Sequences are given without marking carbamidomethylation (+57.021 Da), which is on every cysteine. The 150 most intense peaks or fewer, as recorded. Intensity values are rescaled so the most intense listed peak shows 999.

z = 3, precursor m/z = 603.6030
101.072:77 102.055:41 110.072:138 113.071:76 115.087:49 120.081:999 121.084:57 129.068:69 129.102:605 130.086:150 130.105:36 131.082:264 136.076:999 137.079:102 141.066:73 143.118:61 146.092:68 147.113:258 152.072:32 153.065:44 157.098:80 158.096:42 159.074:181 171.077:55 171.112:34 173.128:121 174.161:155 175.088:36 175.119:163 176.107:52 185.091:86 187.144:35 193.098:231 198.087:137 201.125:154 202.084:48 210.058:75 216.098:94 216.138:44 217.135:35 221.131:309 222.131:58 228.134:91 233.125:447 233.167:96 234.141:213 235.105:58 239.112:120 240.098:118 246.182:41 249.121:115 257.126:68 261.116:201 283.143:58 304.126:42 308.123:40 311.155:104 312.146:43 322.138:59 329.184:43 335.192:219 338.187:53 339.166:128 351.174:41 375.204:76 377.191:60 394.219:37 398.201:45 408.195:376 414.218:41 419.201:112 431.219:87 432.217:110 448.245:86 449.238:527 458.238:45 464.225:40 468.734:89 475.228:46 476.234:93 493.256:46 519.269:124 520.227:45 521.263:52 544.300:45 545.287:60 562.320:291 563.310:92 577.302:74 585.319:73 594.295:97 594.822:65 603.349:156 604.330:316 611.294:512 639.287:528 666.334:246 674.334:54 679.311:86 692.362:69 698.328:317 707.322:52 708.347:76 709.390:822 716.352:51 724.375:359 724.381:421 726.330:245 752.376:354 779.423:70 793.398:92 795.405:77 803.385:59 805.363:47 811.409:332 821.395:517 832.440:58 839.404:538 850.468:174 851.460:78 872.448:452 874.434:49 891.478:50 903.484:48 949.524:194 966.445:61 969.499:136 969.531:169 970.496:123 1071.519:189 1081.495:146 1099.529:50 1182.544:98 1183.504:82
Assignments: 147.113 (y1) | 246.182 (y2) | 585.319 (y4) | 803.385 (y6) | 966.445 (y7) | 1081.495 (y8) | 1182.544 (y9) | 159.074 (b2) | 216.098 (b3) | 129.102 (y1-18) | 130.086 (y1-17) | 707.322 (y11-17^2+) | 141.066 (b2-18) | 198.087 (b3-18) | 131.082 (a2) | 308.123 (internal SGY) | 322.138 (internal GYT) | 110.072 (immonium H) | 120.081 (immonium F) | 136.076 (immonium Y) | 121.084 (immonium F isotope) | 130.105 (y1-18 isotope) | 137.079 (immonium Y isotope)
Ranking: {"ASGYTFTDYAM(ox)HW(ox)VK": "50%", "ASGYTFTDYAM(ox)H(ox)WVK": "25%"}
Same sequence; the site is what is uncertain.
Precursor neutral mass: 1807.787 Da

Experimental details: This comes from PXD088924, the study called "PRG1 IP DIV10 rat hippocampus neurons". Source organism: Rattus norvegicus. Recorded for this sample: material: primary hippocampal neurons, immunoprecipitate; time: 10 days in vitro. Cleavage enzyme: trypsin. Which instrument? Q Exactive HF-X. These are deconvoluted peaks, so an ion of higher charge, the precursor included, can appear at its 1+ m/z.